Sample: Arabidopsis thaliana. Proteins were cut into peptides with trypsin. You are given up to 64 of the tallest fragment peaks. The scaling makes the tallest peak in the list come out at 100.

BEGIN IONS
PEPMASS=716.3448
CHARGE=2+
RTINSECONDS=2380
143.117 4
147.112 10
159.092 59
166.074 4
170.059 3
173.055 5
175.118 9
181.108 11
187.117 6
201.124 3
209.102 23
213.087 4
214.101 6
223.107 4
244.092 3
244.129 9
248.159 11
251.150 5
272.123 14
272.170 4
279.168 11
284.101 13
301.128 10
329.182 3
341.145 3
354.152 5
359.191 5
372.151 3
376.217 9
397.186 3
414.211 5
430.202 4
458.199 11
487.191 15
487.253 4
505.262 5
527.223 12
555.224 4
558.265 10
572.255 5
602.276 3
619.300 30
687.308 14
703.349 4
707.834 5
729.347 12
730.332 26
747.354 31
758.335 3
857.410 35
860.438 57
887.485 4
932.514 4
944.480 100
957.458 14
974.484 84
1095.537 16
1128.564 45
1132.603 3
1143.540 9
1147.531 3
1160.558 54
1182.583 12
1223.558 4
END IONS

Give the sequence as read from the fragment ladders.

Taking the precursor at m/z 716.3448 with its charge of 2+, we get a neutral mass of 1430.675 Da.

y fragments, read from the C-terminus, starting with one water and one proton (19.018):
y1 147.112: +128.094 = K
y2 248.159: +101.047 = T
y3 376.217: +128.058 = Q
y4 505.262: +129.045 = E
y5 619.300: +114.038 = N
y6 747.354: +128.054 = Q
y7 860.438: +113.084 = L/I
y8 974.484: +114.046 = N
y9 1160.558: +186.074 = W
Taking the last y ion from MH+ leaves 271.12 = tentatively D + R, order unknown

Start at 1.007 (a proton) and follow the b series from the N-terminus:
b2 173.055: +172.048 = tentatively D + G, order unknown
b3 272.123: +99.068 = V
b4 458.199: +186.076 = W

So far the sequence reads [172.048]VWNLQNEQTK, with masses in place of the unread parts. L stands for leucine or isoleucine, which have the same mass.

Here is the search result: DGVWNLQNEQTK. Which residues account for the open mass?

The gap of 172.048 is DG, calculated 172.048.
Total: 1430.679 Da calculated, 1430.675 Da from the precursor.

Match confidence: 0.99
Peak identities: y(1) (147.112), y(2) (248.159), y(3) (376.217), y(4) (505.262), y(5) (619.300), y(6) (747.354), y(7) (860.438), y(8) (974.484), y(9) (1160.558), b(2) (173.055), b(3) (272.123), b(4) (458.199), y(3)-NH3 (359.191), y(4)-H2O (487.253), y(5)-NH3 (602.276), y(6)-H2O (729.347), y(6)-NH3 (730.332), y(8)-NH3 (957.458), y(9)-NH3 (1143.540), b(5)-NH3 (555.224), a(3) (244.129), prec-NH3(2+) (707.834), internal NE (244.092), internal WN (301.128), internal QNE (372.151), internal WNL (414.211), imm. W (159.092)